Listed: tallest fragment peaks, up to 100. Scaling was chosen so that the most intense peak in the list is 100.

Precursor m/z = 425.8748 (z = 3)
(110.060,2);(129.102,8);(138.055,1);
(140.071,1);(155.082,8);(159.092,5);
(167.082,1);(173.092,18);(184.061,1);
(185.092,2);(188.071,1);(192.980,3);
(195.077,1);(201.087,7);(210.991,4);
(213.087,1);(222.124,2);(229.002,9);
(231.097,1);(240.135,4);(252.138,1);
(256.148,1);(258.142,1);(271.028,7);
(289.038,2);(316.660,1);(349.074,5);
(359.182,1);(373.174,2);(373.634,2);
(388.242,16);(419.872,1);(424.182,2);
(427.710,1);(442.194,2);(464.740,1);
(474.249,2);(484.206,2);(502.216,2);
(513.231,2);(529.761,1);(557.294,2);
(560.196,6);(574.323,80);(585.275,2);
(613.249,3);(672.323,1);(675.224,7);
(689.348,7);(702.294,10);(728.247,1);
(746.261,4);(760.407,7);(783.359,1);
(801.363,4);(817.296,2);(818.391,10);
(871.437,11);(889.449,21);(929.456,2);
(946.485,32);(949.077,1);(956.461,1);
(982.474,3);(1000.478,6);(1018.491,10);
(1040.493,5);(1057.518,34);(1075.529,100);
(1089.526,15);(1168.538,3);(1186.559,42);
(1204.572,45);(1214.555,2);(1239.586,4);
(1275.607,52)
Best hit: AEEKEDGRRW
Probability correct: 99%
Modifications: none
Elemental formula: C53H82N18O19
Monoisotopic mass: 1274.6004 Da
Mass error: +1.7 ppm
Intensity explained: 68%
Bonds covered: 6 of 9
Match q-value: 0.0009
Protein match: BCL2/adenovirus E1B 19 kDa protein-interacting protein 2 (BNIP2, Q12982)
Protein's organism: Homo sapiens
Order taken from the database: G7-W10
Annotation:
  574.323 y4+
  689.348 y5+
  818.391 y6+
  946.485 y7+
  1075.529 y8+
  359.182 y8+++
  1204.572 y9+
  201.087 b2+
  702.294 b6+
  557.294 y4-NH3+
  672.323 y5-NH3+
  801.363 y6-NH3+
  929.456 y7-NH3+
  464.740 y7-H2O++
  1057.518 y8-H2O+
  1186.559 y9-H2O+
  173.092 a2+
  419.872 precursor-H2O+++
  1275.607 precursor+
  373.174 internal KED
  502.216 internal EKED
  159.092 imm. W

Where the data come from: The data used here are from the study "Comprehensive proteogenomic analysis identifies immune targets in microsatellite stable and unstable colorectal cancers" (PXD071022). organism=Homo sapiens. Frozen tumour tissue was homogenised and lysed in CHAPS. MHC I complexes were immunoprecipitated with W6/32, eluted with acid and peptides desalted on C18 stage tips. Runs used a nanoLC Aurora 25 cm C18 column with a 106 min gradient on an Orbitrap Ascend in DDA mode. Recorded for this sample: material: primary tumor tissue (colon); clinical group: colorectal signet ring cell carcinoma; extract: HLA class I peptides (W6/32 immunoprecipitation). The peptides were measured without protease digestion. The spectra were recorded on Orbitrap Ascend.